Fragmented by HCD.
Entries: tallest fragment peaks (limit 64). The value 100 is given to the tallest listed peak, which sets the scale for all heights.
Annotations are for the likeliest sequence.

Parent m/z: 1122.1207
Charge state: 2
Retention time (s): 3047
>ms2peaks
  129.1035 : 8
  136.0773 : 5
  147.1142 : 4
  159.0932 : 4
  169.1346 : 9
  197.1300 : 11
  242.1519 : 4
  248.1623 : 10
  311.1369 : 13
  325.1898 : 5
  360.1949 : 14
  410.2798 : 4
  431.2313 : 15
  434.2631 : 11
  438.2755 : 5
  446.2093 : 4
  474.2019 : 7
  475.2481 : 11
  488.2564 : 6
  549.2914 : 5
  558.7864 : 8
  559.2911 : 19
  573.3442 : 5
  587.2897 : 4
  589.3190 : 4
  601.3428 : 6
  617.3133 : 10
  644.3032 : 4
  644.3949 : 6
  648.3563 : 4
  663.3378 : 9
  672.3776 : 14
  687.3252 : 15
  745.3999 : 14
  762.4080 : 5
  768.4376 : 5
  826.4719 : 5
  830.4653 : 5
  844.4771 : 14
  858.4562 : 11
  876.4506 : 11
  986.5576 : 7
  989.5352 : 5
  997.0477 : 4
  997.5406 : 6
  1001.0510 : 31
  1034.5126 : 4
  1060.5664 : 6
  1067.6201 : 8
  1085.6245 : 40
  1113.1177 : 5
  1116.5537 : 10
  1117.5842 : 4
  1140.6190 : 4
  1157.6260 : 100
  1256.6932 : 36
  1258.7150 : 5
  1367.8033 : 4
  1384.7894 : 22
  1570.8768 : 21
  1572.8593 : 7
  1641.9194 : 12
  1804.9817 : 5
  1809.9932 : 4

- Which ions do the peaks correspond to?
  129.1035 y1-H2O, 147.1142 y1, 248.1623 y2, 434.2631 y4, 549.2914 y5, 663.3378 y6, 762.4080 y7, 876.4506 y8, 989.5352 y9, 1060.5664 y10, 1113.1177 prec-H2O^2, 1157.6260 y11, 1256.6932 y12, 1367.8033 b13, 1384.7894 y13, 1809.9932 b17

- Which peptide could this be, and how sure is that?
  - KMMANGILKVPAINVNDSVTK 0.99

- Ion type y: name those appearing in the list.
  y1, y2, y4, y5, y6, y7, y8, y9, y10, y11, y12 and y13.

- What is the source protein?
  Adenosylhomocysteinase (AHCY, P23526), residues 166 to 186.

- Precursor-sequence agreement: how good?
  The m/z should be 1122.1161 in theory, so the error is +4.1 ppm.

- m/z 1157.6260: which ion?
  m/z 1157.6260 is assigned as y11, that is, the last 11 residues (PAINVNDSVTK), charge 1+.